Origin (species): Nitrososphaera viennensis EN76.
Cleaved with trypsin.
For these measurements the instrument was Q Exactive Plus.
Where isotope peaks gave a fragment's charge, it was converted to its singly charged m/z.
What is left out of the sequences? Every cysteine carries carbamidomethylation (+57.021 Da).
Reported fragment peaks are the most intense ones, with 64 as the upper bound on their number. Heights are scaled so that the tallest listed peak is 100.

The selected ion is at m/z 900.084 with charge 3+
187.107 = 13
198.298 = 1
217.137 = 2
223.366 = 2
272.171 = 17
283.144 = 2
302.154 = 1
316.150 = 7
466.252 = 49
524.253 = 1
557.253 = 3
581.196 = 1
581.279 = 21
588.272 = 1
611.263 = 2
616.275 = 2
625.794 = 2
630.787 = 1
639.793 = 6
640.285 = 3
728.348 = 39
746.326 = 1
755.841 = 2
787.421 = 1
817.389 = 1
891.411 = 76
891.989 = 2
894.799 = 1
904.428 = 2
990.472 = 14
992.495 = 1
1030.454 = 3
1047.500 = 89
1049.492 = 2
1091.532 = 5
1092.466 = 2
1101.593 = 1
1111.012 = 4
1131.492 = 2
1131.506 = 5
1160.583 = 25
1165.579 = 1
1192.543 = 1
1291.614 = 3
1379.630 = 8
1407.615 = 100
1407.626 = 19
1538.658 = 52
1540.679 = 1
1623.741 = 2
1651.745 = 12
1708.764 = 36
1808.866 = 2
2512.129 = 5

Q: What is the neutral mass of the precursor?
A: In daltons, 2697.230, from (m/z − 1.00728) × 3.

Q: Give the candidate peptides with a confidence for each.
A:
- SVEYHERETFEMLGVYFDGHPR (0.99)

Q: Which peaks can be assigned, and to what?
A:
m/z 187.107: b(2)+
m/z 272.171: y(2)+
m/z 302.154: MLG internal
m/z 316.150: b(3)+
m/z 466.252: y(4)+
m/z 524.253: y(9)++
m/z 557.253: b(9)-H2O++
m/z 581.279: y(5)+
m/z 616.275: b(5)+
m/z 630.787: b(10)-H2O++
m/z 639.793: b(10)++
m/z 728.348: y(6)+
m/z 891.411: y(7)+
m/z 990.472: y(8)+
m/z 1030.454: b(8)+
m/z 1047.500: y(9)+
m/z 1131.506: b(9)+
m/z 1160.583: y(10)+
m/z 1291.614: y(11)+
m/z 1379.630: a(11)+
m/z 1407.615: b(11)+
m/z 1538.658: b(12)+
m/z 1623.741: a(13)+
m/z 1651.745: b(13)+
m/z 1708.764: b(14)+
m/z 2512.129: y(20)+

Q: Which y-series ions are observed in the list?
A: y2, y4, y5, y6, y7, y8, y9, y10, y11 and y20.

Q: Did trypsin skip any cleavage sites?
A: Number missed: 1, directly after R7.

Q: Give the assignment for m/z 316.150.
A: The m/z 316.150 peak is b(3)+, meaning the first 3 residues (SVE), charge 1+.